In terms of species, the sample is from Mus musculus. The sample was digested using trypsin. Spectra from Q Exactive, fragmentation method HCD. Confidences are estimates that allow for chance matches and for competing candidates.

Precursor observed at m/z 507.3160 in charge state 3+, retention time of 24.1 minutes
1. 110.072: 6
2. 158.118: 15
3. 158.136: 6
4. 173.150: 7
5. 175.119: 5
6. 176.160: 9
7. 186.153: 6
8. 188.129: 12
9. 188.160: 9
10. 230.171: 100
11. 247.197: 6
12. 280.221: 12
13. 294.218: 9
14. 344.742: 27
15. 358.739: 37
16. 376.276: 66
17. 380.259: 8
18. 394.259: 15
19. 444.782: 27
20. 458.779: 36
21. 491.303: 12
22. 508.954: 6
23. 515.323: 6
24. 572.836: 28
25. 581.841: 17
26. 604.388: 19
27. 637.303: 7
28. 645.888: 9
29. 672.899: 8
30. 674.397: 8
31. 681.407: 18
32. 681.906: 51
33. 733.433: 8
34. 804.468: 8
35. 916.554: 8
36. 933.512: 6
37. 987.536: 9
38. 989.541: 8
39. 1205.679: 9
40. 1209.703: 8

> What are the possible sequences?
1. [TMT6plex]-K[TMT6plex]EAELDK[TMT6plex]: 0.99

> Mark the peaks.
y1 at 376.276; y2 at 491.303; y3 at 604.388; y4 at 733.433; y5 at 804.468; y6 at 933.512; b1^2 at 294.218; b2^2 at 358.739; b3^2 at 394.259; b4 at 916.554; b4^2 at 458.779; b5^2 at 515.323; b6^2 at 572.836; cleaved tag at 230.171

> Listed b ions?
b1, b2, b3, b4, b5 and b6.

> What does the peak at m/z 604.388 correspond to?
The m/z 604.388 peak is y3, meaning the last 3 residues (LDK), charge 1+.

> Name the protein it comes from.
Protein phosphatase 1A (Ppm1a, P49443), residues 304 to 310.